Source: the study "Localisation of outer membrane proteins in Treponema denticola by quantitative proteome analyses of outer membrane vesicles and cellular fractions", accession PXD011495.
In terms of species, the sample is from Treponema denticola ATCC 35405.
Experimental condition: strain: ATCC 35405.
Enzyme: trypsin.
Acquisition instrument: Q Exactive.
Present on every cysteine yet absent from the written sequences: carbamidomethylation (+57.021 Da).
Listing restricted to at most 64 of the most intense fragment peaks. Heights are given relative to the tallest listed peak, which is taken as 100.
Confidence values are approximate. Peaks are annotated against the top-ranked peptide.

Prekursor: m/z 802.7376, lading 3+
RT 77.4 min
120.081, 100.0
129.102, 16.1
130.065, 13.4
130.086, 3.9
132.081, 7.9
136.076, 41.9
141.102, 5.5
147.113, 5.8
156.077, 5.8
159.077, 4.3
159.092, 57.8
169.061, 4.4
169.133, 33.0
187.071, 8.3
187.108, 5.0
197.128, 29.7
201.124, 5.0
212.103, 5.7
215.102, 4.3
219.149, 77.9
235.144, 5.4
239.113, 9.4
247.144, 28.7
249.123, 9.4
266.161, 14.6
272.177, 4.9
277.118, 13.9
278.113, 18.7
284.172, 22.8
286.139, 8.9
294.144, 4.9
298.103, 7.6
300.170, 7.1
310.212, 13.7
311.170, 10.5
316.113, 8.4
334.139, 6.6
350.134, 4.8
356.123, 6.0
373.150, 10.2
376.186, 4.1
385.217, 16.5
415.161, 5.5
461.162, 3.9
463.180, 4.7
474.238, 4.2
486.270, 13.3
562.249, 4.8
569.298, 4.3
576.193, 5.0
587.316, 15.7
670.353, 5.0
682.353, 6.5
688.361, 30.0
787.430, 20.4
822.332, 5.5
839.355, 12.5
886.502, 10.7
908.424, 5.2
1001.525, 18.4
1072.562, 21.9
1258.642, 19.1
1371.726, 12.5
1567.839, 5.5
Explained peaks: 120.081: F immonium, 129.102: y1-H2O, 130.086: y1-NH3, 136.076: Y immonium, 147.113: y1, 159.077: int. EG-CO, 159.092: W immonium, 169.061: int. EG-H2O, 169.133: int. PV-CO, 187.071: int. EG, 187.108: int. DV-CO, 197.128: int. PV, 201.124: int. VT, 212.103: int. NP, 215.102: int. DV, 219.149: a2, 239.113: int. TH, 247.144: b2, 249.123: int. FE-CO, 266.161: y2-H2O, 272.177: int. LW-CO, 277.118: int. FE, 278.113: int. YN, 284.172: y2, 286.139: int. ADV, 298.103: int. EGE-H2O, 300.170: int. LW, 310.212: int. PVL, 311.170: int. NPV, 316.113: int. EGE, 334.139: int. FEG, 350.134: int. GEY, 373.150: int. WAD, 376.186: b3, 385.217: y3, 463.180: int. FEGE, 486.270: y4, 562.249: b5, 569.298: y5-H2O, 587.316: y5, 670.353: y6-H2O, 682.353: int. PVLWAD, 688.361: y6, 787.430: y7, 822.332: b7-NH3, 839.355: b7, 886.502: y8, 1001.525: y9, 1072.562: y10, 1258.642: y11, 1371.726: y12, 1567.839: y14
Putative peptide: VFEGEYNPVLWADVVTTTTHK
P(correct): 99%
Could also be: none
Explained intensity: 92%
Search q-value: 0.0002
Protein match: Serine hydroxymethyltransferase (glyA, Q73JA7)
Organism: Treponema denticola